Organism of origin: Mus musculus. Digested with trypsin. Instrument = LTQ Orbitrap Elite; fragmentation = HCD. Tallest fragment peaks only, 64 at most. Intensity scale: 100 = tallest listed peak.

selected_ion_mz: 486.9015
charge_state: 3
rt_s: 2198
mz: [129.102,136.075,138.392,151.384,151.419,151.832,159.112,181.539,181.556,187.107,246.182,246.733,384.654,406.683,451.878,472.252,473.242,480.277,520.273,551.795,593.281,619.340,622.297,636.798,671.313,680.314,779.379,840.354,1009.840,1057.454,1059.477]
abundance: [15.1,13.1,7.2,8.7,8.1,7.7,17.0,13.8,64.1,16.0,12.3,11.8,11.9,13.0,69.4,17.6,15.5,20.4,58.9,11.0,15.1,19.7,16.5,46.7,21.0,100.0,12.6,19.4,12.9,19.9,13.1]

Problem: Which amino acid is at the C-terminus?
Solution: It is lysine (K).

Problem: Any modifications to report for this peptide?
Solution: Yes, namely carbamidomethylation on C7.

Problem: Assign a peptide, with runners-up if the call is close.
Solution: {"VSSKDYC[Carbamidomethyl]VTANSK": 0.99}

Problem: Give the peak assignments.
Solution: 129.102 -> y1-H2O, 136.075 -> imm(Y), 159.112 -> a2, 187.107 -> b2, 520.273 -> y5, 593.281 -> y10^2, 619.340 -> y6, 636.798 -> y11^2, 671.313 -> y12-H2O^2, 840.354 -> b7, 1057.454 -> y9

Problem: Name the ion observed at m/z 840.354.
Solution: Peak at m/z 840.354, assigned b7: the first 7 residues (VSSKDYC), charge 1+.

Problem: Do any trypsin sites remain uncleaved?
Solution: Total missed: 1 (after K4).